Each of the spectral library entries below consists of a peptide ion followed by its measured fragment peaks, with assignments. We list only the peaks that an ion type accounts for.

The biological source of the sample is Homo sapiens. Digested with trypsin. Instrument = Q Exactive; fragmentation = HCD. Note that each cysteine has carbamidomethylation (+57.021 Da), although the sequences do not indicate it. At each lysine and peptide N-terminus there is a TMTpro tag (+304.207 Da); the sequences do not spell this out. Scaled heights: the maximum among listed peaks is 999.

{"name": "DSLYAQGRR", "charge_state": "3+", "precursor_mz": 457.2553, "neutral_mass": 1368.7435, "peaks": [[101.071, 197, "imm(Q)"], [112.087, 219, "imm(R-NH3)"], [136.076, 999, "imm(Y)"], [157.108, 47, "y1-H2O"], [158.092, 41, "y1-NH3"], [175.119, 528, "y1"], [305.214, 91, "intact tag"], [371.215, 81, "y3-NH3"], [388.241, 72, "y3"], [420.241, 150, "b1"], [499.273, 67, "y4-NH3"], [507.274, 221, "b2"], [516.300, 43, "y4"], [570.311, 204, "y5-NH3"], [620.357, 280, "b3"], [733.375, 106, "y6-NH3"], [783.421, 54, "b4"]]}
Match confidence: high, 99%

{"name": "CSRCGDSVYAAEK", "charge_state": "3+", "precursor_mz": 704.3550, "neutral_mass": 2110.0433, "peaks": [[136.075, 732, "imm(Y)"], [143.081, 84, "internal AA"], [201.087, 98, "internal AE"], [207.112, 137, "internal YA-CO"], [235.107, 163, "internal YA"], [305.214, 354, "intact tag"], [333.087, 76, "internal CGD"], [451.319, 999, "y1"], [465.244, 192, "b1"], [520.730, 172, "b6++"], [552.279, 77, "b2"], [562.350, 96, "y2-H2O"], [580.362, 516, "y2"], [651.398, 736, "y3"], [691.350, 113, "b3-NH3"], [722.436, 592, "y4"], [730.831, 101, "b10++"], [885.500, 399, "y5"], [1040.458, 257, "b6"], [1071.599, 507, "y7"], [1198.564, 188, "a8"], [1226.559, 131, "b8"], [1460.666, 109, "b10"], [1660.744, 108, "b12"]]}
Match confidence: high, 99%

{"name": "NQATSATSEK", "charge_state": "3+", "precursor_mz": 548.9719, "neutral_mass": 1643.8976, "peaks": [[101.071, 113, "imm(Q)"], [102.055, 55, "imm(E)"], [145.097, 81, "internal AT-CO"], [155.081, 50, "internal AT-H2O"], [159.076, 83, "internal SA"], [161.092, 138, "internal TS-CO"], [171.076, 370, "internal TS-H2O"], [173.091, 102, "internal AT"], [189.086, 227, "internal TS"], [199.071, 52, "internal SE-H2O"], [217.081, 95, "internal SE"], [242.113, 257, "internal ATS-H2O"], [260.123, 93, "internal ATS"], [305.214, 80, "intact tag"], [419.256, 176, "b1"], [451.318, 999, "y1"], [547.314, 551, "b2"], [562.350, 59, "y2-H2O"], [580.360, 442, "y2"], [590.356, 70, "a3"], [618.351, 423, "b3"], [649.380, 47, "y3-H2O"], [667.392, 533, "y3"], [701.388, 64, "b4-H2O"], [719.397, 237, "b4"], [768.440, 298, "y4"], [788.419, 94, "b5-H2O"], [806.430, 105, "b5"], [821.466, 49, "y5-H2O"], [839.475, 93, "y5"], [859.456, 74, "b6-H2O"], [877.467, 115, "b6"], [908.497, 65, "y6-H2O"], [978.520, 46, "b7"]]}
Match confidence: high, 99%

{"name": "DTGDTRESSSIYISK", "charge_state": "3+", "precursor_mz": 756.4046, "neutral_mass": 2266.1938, "peaks": [[136.075, 99, "imm(Y)"], [249.159, 64, "internal IY-CO"], [277.154, 31, "internal IY"], [305.213, 156, "intact tag"], [420.240, 431, "b1"], [451.318, 213, "y1"], [521.287, 39, "b2"], [538.351, 478, "y2"], [651.434, 165, "y3"], [693.336, 999, "b4"], [787.937, 80, "y11++"], [794.387, 26, "b5"], [814.498, 125, "y4"]]}
Match confidence: high, 99%

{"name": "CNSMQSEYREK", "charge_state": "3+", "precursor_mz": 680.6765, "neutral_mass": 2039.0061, "peaks": [[101.071, 314, "imm(Q)"], [104.053, 627, "imm(M)"], [136.076, 442, "imm(Y)"], [305.214, 853, "intact tag"], [451.319, 999, "y1"], [465.244, 647, "b1"], [580.362, 385, "y2"], [666.319, 366, "b3"], [925.427, 324, "b5"], [1141.497, 454, "b7"]]}
Match confidence: high, 99%